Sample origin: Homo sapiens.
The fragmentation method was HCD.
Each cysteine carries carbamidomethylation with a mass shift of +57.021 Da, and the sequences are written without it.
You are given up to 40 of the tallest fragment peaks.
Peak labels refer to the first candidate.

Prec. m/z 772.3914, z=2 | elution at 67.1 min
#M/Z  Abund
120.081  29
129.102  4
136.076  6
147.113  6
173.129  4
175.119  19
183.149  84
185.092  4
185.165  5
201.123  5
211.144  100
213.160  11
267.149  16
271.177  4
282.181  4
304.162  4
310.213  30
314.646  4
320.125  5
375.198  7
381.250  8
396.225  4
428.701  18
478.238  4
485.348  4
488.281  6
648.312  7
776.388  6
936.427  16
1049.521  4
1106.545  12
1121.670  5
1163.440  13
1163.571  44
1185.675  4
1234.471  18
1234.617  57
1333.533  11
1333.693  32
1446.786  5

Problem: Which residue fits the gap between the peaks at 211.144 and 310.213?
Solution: Here the gap is 99.069, a match for valine (V) with its residue mass of 99.068.

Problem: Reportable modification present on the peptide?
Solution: No, nothing to report.

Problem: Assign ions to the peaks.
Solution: 175.119: y_1 | 183.149: a_2 | 185.165: internal LV-CO | 211.144: b_2 | 213.160: internal LV | 304.162: y_2 | 310.213: b_3 | 375.198: y_3 | 381.250: b_4 | 488.281: y_4 | 648.312: y_5

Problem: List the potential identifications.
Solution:
1) PLVAGGICQCLAER | 99%